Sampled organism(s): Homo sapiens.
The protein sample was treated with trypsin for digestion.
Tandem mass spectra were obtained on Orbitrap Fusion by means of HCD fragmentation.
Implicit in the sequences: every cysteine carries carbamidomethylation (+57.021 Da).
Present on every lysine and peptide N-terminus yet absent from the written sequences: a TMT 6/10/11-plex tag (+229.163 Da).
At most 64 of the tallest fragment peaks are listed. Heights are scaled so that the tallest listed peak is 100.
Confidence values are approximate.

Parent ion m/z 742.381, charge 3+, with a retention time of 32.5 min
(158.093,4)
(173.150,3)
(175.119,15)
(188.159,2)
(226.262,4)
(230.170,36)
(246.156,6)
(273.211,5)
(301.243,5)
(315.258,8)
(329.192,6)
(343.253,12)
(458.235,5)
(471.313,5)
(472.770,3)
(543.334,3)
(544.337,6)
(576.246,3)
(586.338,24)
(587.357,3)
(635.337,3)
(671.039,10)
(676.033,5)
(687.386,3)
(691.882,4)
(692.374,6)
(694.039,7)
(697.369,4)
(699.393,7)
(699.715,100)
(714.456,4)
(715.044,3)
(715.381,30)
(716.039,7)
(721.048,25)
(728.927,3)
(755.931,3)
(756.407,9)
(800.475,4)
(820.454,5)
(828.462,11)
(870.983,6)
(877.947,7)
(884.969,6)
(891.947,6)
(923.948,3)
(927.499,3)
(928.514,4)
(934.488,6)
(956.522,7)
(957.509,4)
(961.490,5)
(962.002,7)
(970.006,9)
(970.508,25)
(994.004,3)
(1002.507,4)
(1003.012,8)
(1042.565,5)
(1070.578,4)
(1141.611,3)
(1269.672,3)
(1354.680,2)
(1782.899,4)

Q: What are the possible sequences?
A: LQDEIQNM(ox)KEEM(ox)AR
Confidence: near certain

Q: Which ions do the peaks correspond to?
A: y1-NH3 (158.093), y1 (175.119), tag ion (230.170), y2 (246.156), a1 (315.258), y3-CH4SO (329.192), b1 (343.253), y4-CH4SO (458.235), b2 (471.313), b3 (586.338), a4 (687.386), b4-H2O (697.369), b4 (715.381), precursor-CH4SO^3 (721.048), a5 (800.475), b5 (828.462), b6 (956.522)

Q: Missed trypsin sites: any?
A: The chain stayed uncut after K9, which makes 1.